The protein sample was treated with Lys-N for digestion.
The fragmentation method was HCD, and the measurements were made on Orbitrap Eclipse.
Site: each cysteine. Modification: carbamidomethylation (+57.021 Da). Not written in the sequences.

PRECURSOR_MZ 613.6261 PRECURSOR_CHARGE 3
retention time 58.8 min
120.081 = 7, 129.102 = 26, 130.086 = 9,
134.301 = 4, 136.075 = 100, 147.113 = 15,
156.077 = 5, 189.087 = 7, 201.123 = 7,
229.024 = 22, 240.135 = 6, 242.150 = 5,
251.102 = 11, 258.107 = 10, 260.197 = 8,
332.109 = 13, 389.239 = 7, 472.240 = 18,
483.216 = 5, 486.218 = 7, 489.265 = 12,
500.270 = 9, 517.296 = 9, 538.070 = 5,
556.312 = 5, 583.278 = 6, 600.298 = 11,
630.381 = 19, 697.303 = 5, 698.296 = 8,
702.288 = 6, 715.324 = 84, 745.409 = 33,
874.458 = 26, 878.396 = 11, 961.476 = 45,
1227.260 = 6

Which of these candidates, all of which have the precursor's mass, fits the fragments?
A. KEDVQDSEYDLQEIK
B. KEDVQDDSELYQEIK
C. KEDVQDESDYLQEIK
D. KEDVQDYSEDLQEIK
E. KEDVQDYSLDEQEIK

Result: D, KEDVQDYSEDLQEIK.

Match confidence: 0.99
Assigned peaks: y1 +K (147.113) | y2 +I (260.197) | y3 +E (389.239) | y4 +Q (517.296) | y5 +L (630.381) | y6 +D (745.409) | y7 +E (874.458) | y8 +S (961.476) | b4 (472.240) | b5 +Q (600.298) | b6 +D (715.324) | b7 +Y (878.396) | b8^2+ +S (483.216) | y1-H2O (129.102) | y1-NH3 (130.086) | y4-NH3 (500.270) | b2-H2O (240.135) | b5-NH3 (583.278) | b6-NH3 (698.296) | int LQ (242.150) | int YS (251.102) | int QE (258.107) | int SED (332.109) | int EDLQ (486.218) | Imm-Y (136.075)